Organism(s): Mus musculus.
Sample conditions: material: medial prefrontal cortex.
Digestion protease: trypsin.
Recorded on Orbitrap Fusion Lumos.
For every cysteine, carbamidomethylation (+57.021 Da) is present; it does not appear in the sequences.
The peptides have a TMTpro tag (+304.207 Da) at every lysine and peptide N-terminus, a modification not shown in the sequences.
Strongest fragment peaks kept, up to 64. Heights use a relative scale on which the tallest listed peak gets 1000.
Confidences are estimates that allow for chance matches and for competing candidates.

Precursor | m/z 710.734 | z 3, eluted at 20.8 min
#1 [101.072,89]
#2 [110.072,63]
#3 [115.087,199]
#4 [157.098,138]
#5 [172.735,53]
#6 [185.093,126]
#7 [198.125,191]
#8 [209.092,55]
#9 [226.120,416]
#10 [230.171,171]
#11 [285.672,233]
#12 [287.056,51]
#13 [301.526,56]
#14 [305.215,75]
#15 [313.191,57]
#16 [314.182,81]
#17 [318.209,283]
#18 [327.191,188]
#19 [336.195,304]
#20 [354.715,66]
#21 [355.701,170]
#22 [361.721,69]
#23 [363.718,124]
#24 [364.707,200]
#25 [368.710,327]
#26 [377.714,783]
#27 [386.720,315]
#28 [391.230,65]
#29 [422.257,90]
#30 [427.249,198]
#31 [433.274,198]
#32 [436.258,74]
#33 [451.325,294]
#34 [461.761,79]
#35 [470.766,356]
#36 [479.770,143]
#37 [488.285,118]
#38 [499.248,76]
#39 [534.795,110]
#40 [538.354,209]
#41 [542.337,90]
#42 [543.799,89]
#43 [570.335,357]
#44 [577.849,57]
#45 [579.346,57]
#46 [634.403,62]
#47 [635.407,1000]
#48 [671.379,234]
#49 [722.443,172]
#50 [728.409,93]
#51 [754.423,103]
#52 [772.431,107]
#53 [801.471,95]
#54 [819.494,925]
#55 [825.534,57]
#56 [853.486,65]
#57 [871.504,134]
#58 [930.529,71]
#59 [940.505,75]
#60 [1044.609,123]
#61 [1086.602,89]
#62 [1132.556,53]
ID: GAHTTVSQPQPSPSK, confident, 99%
Mods: only the fixed ones
Formula: C80[13C]14H154N22[15N]4O29
Calculated mass: 2129.1726 Da
Matched intensity: 77%
Bonds covered: 12 of 14
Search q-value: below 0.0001
Source protein: NCK-interacting protein with SH3 domain (Nckipsd, Q9ESJ4)
Position in protein: 243-257
Protein's organism: Mus musculus
Observed mass: 2129.180 Da
Residues the ladder does not order: G1-A2, P9-Q10
Fragment matches:
#1 [101.072,89] <immonium Q>
#2 [110.072,63] <immonium H>
#3 [115.087,199] <unassigned>
#4 [157.098,138] <PS-CO internal>
#5 [172.735,53] <unassigned>
#6 [185.093,126] <PS internal>
#7 [198.125,191] <QP-CO internal>
#8 [209.092,55] <unassigned>
#9 [226.120,416] <QP internal>
#10 [230.171,171] <unassigned>
#11 [285.672,233] <b3²⁺>
#12 [287.056,51] <unassigned>
#13 [301.526,56] <unassigned>
#14 [305.215,75] <tag ion>
#15 [313.191,57] <unassigned>
#16 [314.182,81] <unassigned>
#17 [318.209,283] <y3²⁺>
#18 [327.191,188] <b4-H2O²⁺>
#19 [336.195,304] <b4²⁺>
#20 [354.715,66] <unassigned>
#21 [355.701,170] <unassigned>
#22 [361.721,69] <y4²⁺>
#23 [363.718,124] <unassigned>
#24 [364.707,200] <unassigned>
#25 [368.710,327] <unassigned>
#26 [377.714,783] <b5-H2O²⁺>
#27 [386.720,315] <b5²⁺>
#28 [391.230,65] <unassigned>
#29 [422.257,90] <unassigned>
#30 [427.249,198] <b6-H2O²⁺>
#31 [433.274,198] <b2>
#32 [436.258,74] <b6²⁺>
#33 [451.325,294] <y1>
#34 [461.761,79] <unassigned>
#35 [470.766,356] <b7-H2O²⁺>
#36 [479.770,143] <b7²⁺>
#37 [488.285,118] <unassigned>
#38 [499.248,76] <unassigned>
#39 [534.795,110] <b8-H2O²⁺>
#40 [538.354,209] <y2>
#41 [542.337,90] <a3>
#42 [543.799,89] <b8²⁺>
#43 [570.335,357] <b3>
#44 [577.849,57] <unassigned>
#45 [579.346,57] <unassigned>
#46 [634.403,62] <unassigned>
#47 [635.407,1000] <y3>
#48 [671.379,234] <b4>
#49 [722.443,172] <y4>
#50 [728.409,93] <unassigned>
#51 [754.423,103] <b5-H2O>
#52 [772.431,107] <b5>
#53 [801.471,95] <y5-H2O>
#54 [819.494,925] <y5>
#55 [825.534,57] <unassigned>
#56 [853.486,65] <b6-H2O>
#57 [871.504,134] <b6>
#58 [930.529,71] <y6-NH3>
#59 [940.505,75] <unassigned>
#60 [1044.609,123] <y7>
#61 [1086.602,89] <b8>
#62 [1132.556,53] <unassigned>